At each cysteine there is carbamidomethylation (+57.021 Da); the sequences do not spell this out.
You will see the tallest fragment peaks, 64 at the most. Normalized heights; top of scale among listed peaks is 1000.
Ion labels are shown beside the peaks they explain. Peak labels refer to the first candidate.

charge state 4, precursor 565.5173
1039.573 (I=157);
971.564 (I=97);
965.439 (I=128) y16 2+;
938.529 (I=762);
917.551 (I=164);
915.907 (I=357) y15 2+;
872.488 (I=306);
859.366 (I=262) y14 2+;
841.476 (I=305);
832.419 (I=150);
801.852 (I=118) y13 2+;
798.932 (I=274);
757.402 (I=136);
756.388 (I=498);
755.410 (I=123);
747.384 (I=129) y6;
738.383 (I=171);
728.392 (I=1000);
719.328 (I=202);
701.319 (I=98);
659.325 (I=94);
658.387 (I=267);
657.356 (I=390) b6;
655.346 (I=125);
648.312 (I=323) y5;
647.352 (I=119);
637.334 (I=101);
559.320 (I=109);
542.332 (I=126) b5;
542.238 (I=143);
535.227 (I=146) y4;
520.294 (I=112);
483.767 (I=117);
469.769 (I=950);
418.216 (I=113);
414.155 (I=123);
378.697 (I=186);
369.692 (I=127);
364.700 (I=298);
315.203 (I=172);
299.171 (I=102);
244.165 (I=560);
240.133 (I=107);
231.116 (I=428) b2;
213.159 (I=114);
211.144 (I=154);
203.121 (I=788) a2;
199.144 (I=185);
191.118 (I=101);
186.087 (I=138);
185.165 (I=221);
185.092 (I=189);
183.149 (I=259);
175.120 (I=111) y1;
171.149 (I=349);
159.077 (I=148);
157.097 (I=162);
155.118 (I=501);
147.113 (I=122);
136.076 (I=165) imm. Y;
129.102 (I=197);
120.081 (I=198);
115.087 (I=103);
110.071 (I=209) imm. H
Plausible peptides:
#1 VMVVLDSDHSYEHVLAECR: 99%
Formula: C96H151N27O32S2
Monoisotopic mass: 2258.0460 Da
Error: -2.6 ppm
Precursor neutral mass: 2258.040 Da
Order taken from the database: V1-M2, S7-H13, A16-C18

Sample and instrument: Proteolytic enzyme: trypsin. Spectra were acquired by HCD fragmentation; the instrument was Orbitrap Exploris 480.